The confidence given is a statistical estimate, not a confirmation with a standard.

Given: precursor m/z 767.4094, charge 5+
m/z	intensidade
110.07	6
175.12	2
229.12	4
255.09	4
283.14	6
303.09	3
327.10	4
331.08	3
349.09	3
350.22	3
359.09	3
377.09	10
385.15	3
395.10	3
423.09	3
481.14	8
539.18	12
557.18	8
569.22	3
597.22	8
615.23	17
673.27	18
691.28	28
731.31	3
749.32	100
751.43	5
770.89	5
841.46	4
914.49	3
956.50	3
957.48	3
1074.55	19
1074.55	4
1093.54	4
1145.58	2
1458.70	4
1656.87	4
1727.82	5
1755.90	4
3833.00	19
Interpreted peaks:
| m/z | ion |
|---|---|
| 175.12 | y1 |
| 1074.55 | y9 |
| 1145.58 | y10 |
| 770.89 | y14²⁺ |
| 914.49 | y17²⁺ |
| 841.46 | b8 |
| 1093.54 | b10 |
| 1458.70 | b13 |
| 1656.87 | b15 |
| 1755.90 | b16 |
| 3833.00 | precursor |
| 110.07 | imm. H |
Proposed peptide: RLIANASDDHHLDVVVHLVSTPANLAPLAHHQTDR, probability 90%
Molecular formula: C166H266N54O51; Monoisotopic mass: 3831.9881 Da; Measured neutral mass: 3832.011 Da; Order not shown by the fragments: R1-D8, D9-H10, H11-D13, H17-L18, V19-T21, P22-L25, P27-D34

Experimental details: Enzymatic digestion was performed using trypsin. The spectra were recorded on TripleTOF 5600.